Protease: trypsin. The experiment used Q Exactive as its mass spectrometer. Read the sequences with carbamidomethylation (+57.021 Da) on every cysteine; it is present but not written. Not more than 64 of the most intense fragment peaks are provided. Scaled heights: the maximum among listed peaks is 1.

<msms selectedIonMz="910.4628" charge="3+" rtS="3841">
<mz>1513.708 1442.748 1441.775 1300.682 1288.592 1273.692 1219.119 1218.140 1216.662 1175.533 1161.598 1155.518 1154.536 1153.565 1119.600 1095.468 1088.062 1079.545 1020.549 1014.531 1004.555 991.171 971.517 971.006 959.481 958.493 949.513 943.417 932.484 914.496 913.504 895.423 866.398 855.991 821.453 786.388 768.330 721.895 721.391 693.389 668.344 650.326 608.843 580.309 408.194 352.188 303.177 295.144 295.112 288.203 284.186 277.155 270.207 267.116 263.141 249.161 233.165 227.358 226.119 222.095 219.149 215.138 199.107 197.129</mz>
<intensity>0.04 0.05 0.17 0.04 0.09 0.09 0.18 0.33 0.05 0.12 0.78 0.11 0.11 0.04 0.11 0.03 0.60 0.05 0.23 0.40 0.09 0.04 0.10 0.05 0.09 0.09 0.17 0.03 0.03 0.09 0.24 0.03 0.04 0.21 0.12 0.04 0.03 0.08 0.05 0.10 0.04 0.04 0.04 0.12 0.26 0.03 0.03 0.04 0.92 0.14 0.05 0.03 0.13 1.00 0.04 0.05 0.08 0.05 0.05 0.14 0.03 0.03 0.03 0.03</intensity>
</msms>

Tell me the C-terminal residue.
Arginine [R].

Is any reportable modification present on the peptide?
No reportable modification.

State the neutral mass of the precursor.
2728.367 Da, calculated as (m/z − 1.00728) × 3.

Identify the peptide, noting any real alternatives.
  MYIFFSDDRIPAGPVAQQLYELR (confident)

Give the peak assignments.
267.12: a2
295.11: b2
1161.60: y20(2+)
1088.06: y19(2+)
1014.53: y18(2+)
1218.14: y21(2+)
408.19: b3
913.50: y16(2+)
1020.55: y8
855.99: y15(2+)
1441.78: y13
949.51: y7
288.20: y2
580.31: y4
821.45: y6
1175.53: b9
1119.60: y9
693.39: y5
1273.69: y11
1288.59: b10
721.90: y13(2+) M+1
721.39: y13(2+)
226.12: int. PAG
971.01: y17(2+)
1216.66: y10
1079.55: y19-NH3(2+)
249.16: int. YI-CO
295.14: int. FF
1513.71: b13
608.84: y10(2+)
197.13: int. PV
932.48: y7-NH3
277.16: int. YI